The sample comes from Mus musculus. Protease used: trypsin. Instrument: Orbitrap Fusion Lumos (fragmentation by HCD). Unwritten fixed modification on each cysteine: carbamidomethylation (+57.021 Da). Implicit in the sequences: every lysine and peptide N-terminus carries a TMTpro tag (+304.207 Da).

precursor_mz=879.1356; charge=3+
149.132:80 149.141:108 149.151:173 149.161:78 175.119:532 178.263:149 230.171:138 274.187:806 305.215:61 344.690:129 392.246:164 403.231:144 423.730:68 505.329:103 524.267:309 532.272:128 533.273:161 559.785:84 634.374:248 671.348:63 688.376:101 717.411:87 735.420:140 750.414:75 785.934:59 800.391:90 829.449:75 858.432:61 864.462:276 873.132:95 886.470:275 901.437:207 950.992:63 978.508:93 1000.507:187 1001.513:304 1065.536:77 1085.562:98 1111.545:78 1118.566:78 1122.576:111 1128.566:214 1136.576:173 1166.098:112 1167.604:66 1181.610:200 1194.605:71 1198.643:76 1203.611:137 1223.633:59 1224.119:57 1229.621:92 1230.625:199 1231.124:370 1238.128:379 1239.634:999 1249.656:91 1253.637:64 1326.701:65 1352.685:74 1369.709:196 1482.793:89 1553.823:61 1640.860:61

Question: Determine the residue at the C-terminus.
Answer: Arginine, R.

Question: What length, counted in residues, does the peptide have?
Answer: 20 residues long.

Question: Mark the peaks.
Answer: 175.119 y1, 274.187 y2, 403.231 y3, 532.272 y4, 688.376 y5, 344.690 y5^2, 750.414 y12^2, 785.934 y13^2, 829.449 y14^2, 886.470 y15^2, 950.992 y16^2, 1001.513 y17^2, 1122.576 y19^2, 392.246 b1, 505.329 b2, 634.374 b3, 735.420 b4, 864.462 b5, 978.508 b6, 1065.536 b7, 1136.576 b8, 1249.656 b9, 1181.610 b18^2, 671.348 y5-17, 800.391 y6-17, 901.437 y7-17, 1000.507 y8-17, 1128.566 y9-17, 1369.709 y11-17, 1482.793 y12-17, 1553.823 y13-17, 1640.860 y14-17, 717.411 b4-18, 1118.566 b8-18, 873.132 prec-18^3, 305.215 intact tag

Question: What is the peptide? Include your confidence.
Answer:
1. SLETENSALQLQVTEREEVR (0.99)

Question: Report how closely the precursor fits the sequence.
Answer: With a calculated m/z of 879.1335, the error comes to +2.4 ppm.